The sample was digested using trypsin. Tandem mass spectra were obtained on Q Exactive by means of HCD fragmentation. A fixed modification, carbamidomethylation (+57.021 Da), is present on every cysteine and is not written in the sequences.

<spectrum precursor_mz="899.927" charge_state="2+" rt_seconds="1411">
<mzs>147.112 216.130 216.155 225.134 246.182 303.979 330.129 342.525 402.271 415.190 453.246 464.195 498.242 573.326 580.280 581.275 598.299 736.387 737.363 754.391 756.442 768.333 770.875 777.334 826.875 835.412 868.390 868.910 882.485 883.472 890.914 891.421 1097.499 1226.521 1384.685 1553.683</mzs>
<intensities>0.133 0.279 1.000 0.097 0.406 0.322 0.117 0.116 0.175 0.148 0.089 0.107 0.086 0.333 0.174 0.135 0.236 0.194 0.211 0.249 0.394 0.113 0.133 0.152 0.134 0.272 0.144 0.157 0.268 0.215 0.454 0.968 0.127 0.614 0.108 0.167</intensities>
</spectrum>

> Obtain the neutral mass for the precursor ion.
Subtract 1.00728 from the m/z and multiply the result by 2: 1797.839 Da.

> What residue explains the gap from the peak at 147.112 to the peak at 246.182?
A difference of 99.070 is observed; it matches valine (V), residue mass 99.068.

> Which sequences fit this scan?
#1 EERPAGEQAEEPTEVK [near certain, 99%]

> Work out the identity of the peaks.
* 147.112 = y1
* 246.182 = y2
* 573.326 = y5
* 580.280 = y10++
* 1384.685 = y13
* 770.875 = y14++
* 835.412 = y15++
* 415.190 = b3
* 1097.499 = b10
* 1226.521 = b11
* 1553.683 = b14
* 777.334 = b14++
* 826.875 = b15++
* 768.333 = b14-H2O++
* 890.914 = prec-H2O++
* 891.421 = prec-NH3++
* 330.129 = int AEE

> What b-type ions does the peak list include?
b3, b10, b11, b14 and b15.

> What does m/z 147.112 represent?
m/z 147.112 is due to y1, that is, the last residue (K), charge 1+.